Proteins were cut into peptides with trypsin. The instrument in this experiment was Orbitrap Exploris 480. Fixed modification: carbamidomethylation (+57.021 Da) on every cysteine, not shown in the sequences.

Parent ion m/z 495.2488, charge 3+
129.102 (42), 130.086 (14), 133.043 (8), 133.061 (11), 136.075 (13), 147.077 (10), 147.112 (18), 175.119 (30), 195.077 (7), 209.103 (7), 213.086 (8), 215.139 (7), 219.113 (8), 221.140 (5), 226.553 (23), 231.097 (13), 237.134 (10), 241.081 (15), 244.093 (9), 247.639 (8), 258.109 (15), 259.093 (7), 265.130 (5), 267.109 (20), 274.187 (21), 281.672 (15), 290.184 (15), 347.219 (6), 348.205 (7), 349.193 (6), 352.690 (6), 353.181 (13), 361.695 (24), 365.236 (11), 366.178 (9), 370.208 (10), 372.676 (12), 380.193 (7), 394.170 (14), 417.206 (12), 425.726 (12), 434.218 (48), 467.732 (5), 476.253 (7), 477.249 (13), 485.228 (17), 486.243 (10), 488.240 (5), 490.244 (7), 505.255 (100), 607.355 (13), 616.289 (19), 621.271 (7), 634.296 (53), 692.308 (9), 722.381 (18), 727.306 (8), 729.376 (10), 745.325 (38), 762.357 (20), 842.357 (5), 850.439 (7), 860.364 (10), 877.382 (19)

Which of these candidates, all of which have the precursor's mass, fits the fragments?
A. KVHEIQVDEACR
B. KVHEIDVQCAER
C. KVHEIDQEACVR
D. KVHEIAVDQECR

C, that is, KVHEIDQEACVR. The b and y ion matches total 5 for A, 8 for B, 14 for C and 5 for D.

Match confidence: 99%
Fragment assignments: 175.12 = y_1 +R; 274.19 = y_2 +V; 434.22 = y_3 +C; 505.26 = y_4 +A; 634.30 = y_5 +E; 762.36 = y_6 +Q; 877.38 = y_7 +D; 247.64 = b_4(2+); 607.36 = b_5 +I; 722.38 = b_6 +D; 361.70 = b_6(2+); 850.44 = b_7 +Q; 425.73 = b_7(2+); 490.24 = b_8(2+) +E; 616.29 = y_5-H2O; 745.33 = y_6-NH3; 372.68 = y_6-H2O(2+); 860.36 = y_7-NH3; 347.22 = b_3-H2O; 348.21 = b_3-NH3; 477.25 = b_4-NH3; 352.69 = b_6-H2O(2+); 353.18 = b_6-NH3(2+); 237.13 = internal VH; 244.09 = internal DQ; 258.11 = internal QE; 267.11 = internal HE; 366.18 = internal VHE; 380.19 = internal HEI; 133.04 = imm. C(cam)